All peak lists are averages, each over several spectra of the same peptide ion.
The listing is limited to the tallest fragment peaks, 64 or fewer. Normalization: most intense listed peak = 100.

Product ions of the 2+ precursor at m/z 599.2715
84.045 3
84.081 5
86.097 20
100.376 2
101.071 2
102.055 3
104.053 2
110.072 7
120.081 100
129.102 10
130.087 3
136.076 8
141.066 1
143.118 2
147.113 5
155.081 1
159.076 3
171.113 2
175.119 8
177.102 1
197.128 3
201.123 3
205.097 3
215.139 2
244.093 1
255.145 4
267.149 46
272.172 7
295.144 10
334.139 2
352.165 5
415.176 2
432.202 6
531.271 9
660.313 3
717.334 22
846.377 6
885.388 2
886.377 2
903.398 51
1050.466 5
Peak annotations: y1 +R at 175.119 | y2 +P at 272.172 | y3 +C[+57.0215] at 432.202 | y4 +V at 531.271 | y5 +E at 660.313 | y6 +G at 717.334 | y7 +E at 846.377 | y8 +G at 903.398 | y9 +F at 1050.466 | b2 +FF at 295.144 | b3 +G at 352.165 | y2-17 at 255.145 | y3-17 at 415.176 | y8-18 at 885.388 | y8-17 at 886.377 | a2 at 267.149 | FG-28 internal at 177.102 | FG internal at 205.097 | GEG internal at 244.093 | FGE internal at 334.139 | Imm-E-18 at 84.045 | Imm-E at 102.055 | Imm-F at 120.081
Putative peptide: FFGEGEVC[+57.0215]PR
Confidence: 99%
Could also be: none found
PTMs: carbamidomethylation on C8
Elemental formula: C53H76N14O16S
Theoretical neutral mass: 1196.5284 Da
Matched intensity: 79%

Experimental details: The specimen is from Escherichia coli. Fragmentation: HCD.